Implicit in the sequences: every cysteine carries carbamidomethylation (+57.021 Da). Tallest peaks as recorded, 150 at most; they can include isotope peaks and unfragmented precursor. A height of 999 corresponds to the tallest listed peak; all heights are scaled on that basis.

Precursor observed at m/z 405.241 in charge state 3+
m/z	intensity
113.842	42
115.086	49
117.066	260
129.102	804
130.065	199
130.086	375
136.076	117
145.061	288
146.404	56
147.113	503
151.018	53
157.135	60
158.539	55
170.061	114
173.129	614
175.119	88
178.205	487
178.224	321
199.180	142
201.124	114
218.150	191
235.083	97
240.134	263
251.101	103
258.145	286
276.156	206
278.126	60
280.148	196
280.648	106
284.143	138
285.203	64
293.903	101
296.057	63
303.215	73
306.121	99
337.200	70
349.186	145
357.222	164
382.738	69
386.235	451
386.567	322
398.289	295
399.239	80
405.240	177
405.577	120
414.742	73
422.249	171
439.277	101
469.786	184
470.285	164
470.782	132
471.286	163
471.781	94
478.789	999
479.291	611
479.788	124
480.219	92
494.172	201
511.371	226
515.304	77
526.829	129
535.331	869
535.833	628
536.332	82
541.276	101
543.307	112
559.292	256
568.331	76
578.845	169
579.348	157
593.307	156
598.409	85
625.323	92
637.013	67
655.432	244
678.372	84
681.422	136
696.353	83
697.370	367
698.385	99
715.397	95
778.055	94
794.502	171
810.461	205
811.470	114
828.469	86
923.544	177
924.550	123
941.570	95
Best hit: GSLIRKPWEK (almost certain, 99%)
Calculated mass: 1212.6979 Da; Explained intensity: 57%; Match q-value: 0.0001; Order taken from the database: R5-K6, P7-W8
Fragment assignments: a2 at 117.066 | y1-18 at 129.102 | y1-17 at 130.086 | b2 at 145.061 | y1 at 147.113 | b3-18 at 240.134 | b3 at 258.145 | y2 at 276.156 | y4^2 at 280.148 | y4^2 isotope at 280.648 | y8^3 at 357.222 | y9^3 at 386.235 | y9^3 isotope at 386.567 | internal IRK at 398.289 | prec-18^3 at 399.239 | prec^3 at 405.240 | prec^3 isotope at 405.577 | y6^2 at 422.249 | b8^2 at 469.786 | b8^2 isotope at 470.285 | y7^2 at 478.789 | y7^2 isotope at 479.291 | internal LIRK at 511.371 | y8^2 at 535.331 | y8^2 isotope at 535.833 | y8^2 2nd isotope at 536.332 | y4-18 at 541.276 | y4 at 559.292 | y9^2 at 578.845 | y9^2 isotope at 579.348 | b6 at 655.432

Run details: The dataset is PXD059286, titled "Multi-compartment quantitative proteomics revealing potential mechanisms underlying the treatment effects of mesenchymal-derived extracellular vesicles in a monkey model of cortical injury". Sample organism: Macaca mulatta. The sample: material: depleted plasma; health: cortical injury of primary motor cortex; time: 14 days after injury (before second infusion). Proteolysis was carried out with trypsin. Measured on Orbitrap Fusion Lumos (HCD).